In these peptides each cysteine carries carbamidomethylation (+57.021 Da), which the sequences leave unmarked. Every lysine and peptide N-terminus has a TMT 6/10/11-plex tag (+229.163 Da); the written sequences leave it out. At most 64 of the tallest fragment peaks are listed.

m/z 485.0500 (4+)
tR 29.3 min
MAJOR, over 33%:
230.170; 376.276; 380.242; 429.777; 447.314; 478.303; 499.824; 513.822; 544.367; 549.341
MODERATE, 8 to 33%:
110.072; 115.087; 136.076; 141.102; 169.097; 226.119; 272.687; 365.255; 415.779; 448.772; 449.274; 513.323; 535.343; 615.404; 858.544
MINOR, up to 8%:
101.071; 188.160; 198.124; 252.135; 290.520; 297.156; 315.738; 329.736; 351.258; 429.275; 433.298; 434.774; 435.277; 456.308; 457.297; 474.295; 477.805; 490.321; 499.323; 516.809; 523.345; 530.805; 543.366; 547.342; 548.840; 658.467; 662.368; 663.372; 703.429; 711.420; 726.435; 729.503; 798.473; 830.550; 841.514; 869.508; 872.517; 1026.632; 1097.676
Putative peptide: AKAEPAAPQAPAK
How sure: high, 99%
Mods: only the fixed ones; Precursor mass error: -0.3 ppm; Cleavages seen: 10 of 12; Protein match: Myosin light chain 6B (Myl6b, Q8CI43); Residues the ladder does not order: A1-K2, P8-Q9
Identified fragments: Imm-Q (101.071), internal PA-CO (141.102), internal PA (169.097), internal PQ-CO (198.124), internal PQ (226.119), tag ion (230.170), y3 2+ (272.687), internal APQ (297.156), b2 2+ (329.736), b3 2+ (365.255), y1 (376.276), b4 2+ (429.777), y2 (447.314), b5 2+ (478.303), b6 2+ (513.822), y3 (544.367), b7 2+ (549.341), y4 (615.404), b2 (658.467), y5-NH3 (726.435), b3 (729.503), a4 (830.550), b4-NH3 (841.514), b4 (858.544), b6 (1026.632), b7 (1097.676)

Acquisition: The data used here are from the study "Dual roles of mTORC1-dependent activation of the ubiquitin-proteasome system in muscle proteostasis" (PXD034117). Organism of origin: Mus musculus. The sample: material: skeletal muscle. Protein digestion was performed with trypsin. Spectra from Q Exactive HF.